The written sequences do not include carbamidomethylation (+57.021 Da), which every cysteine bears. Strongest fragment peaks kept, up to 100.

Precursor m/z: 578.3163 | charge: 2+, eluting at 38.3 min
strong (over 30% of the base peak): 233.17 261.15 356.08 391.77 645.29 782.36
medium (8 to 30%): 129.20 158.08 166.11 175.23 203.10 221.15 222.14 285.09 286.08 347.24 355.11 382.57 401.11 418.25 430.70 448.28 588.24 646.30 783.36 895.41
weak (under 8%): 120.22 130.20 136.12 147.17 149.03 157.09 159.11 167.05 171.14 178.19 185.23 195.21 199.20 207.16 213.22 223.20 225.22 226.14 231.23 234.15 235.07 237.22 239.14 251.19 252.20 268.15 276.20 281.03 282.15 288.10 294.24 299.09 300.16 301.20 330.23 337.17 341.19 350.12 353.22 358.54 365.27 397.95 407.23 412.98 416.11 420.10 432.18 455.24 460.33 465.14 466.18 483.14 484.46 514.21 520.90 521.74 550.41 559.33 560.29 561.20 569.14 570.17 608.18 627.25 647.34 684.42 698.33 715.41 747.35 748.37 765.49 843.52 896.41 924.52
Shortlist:
1. LFIHGGLAGDR	very high
Calculated mass: 1154.6196 Da | Matched intensity: 49% | Bond coverage: 7 of 10 | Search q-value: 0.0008 | Organism: Homo sapiens | Precursor neutral mass: 1154.618 Da
Interpreted peaks: {"y1-H2O": 157.09, "y1-NH3": 158.08, "y1": 175.23, "a2": 233.17, "b2": 261.15, "y3": 347.24, "b3-H2O": 356.08, "y8^2": 391.77, "y4-NH3": 401.11, "y4": 418.25, "y9^2": 448.28, "y5-NH3": 514.21, "y6": 588.24, "y7-H2O": 627.25, "y7": 645.29, "y7+i": 646.30, "y8": 782.36, "y8+i": 783.36, "y9": 895.41, "y9+i": 896.41}

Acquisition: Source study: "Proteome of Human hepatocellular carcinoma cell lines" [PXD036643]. The sample material stems from Homo sapiens. Digested with trypsin. Which instrument and fragmentation? Q Exactive HF and HCD. Low-resolution MS/MS; allow 0.5 m/z on fragment masses.